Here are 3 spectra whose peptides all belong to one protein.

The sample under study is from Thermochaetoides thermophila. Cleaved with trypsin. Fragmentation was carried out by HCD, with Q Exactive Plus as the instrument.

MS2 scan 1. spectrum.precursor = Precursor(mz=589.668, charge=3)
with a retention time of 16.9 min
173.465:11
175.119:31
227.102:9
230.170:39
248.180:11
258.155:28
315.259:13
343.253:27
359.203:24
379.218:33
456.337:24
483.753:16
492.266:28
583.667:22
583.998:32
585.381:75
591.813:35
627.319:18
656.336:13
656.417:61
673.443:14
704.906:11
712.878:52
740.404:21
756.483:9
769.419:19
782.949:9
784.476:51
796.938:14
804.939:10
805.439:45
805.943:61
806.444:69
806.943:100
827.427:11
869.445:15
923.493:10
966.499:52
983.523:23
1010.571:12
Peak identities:
ion	m/z
y1	175.119
PE internal	227.102
intact tag	230.170
y4²⁺	258.155
a1	315.259
b1	343.253
y3	359.203
y6²⁺	379.218
b2	456.337
y8-NH3²⁺	483.753
y8²⁺	492.266
prec-H2O³⁺	583.667
prec-NH3³⁺	583.998
b3	585.381
y10²⁺	591.813
y5-NH3	627.319
y11²⁺	656.336
b4	656.417
b10²⁺	704.906
y12²⁺	712.878
y6-NH3	740.404
a5	756.483
b5	784.476
b12²⁺	796.938
y7-NH3	869.445
y8-NH3	966.499
y8	983.523
b7	1010.571
Possible sequences:
1. [TMT6plex]-IIEAQPELERPSR 0.99

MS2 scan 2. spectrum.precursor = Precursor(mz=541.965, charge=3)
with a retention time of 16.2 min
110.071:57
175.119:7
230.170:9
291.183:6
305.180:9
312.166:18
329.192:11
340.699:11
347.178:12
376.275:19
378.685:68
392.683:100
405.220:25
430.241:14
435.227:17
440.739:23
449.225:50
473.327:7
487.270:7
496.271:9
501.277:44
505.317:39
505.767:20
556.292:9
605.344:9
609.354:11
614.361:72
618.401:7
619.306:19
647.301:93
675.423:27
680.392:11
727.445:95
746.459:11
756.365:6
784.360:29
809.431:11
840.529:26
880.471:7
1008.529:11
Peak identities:
ion	m/z
immonium H	110.071
y1	175.119
intact tag	230.170
y3-NH3	312.166
y3	329.192
b5²⁺	392.683
y4	430.241
b6²⁺	449.225
b3	487.270
y5	501.277
b7²⁺	505.767
y6	614.361
a4	619.306
b4	647.301
y7	727.445
a5	756.365
b5	784.360
y8	840.529
Possible sequences:
1. [TMT6plex]-AEGC[Carbamidomethyl]HLLIATPGR 0.99

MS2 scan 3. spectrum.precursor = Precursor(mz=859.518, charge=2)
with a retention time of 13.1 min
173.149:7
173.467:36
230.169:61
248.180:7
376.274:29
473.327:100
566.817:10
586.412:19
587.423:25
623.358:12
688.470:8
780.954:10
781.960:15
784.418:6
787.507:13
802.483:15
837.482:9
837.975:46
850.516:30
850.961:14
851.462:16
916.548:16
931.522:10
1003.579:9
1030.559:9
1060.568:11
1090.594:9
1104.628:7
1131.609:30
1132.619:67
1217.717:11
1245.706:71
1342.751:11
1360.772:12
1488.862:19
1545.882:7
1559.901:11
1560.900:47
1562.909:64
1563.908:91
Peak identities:
ion	m/z
intact tag	230.169
y1	376.274
y2	473.327
b6²⁺	566.817
y3	586.412
b1	587.423
b7²⁺	623.358
b3	787.507
y5	802.483
prec-H2O²⁺	850.516
b4	916.548
y6	931.522
b5	1003.579
y7	1060.568
a6	1104.628
y8	1131.609
b6	1132.619
a7	1217.717
b7	1245.706
b8	1342.751
Possible sequences:
1. [TMT6plex]-K[TMT6plex]AEESELPK[TMT6plex] 0.99

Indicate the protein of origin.
ATP-dependent RNA helicase (CTHT_0033080, G0S5I5, Chaetomium thermophilum).

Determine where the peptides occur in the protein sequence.
IIEAQPELERPSR (140-152), AEGCHLLIATPGR (208-220), KAEESELPK (493-501).

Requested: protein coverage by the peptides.
Sequence coverage is 6% (35 of 632 residues).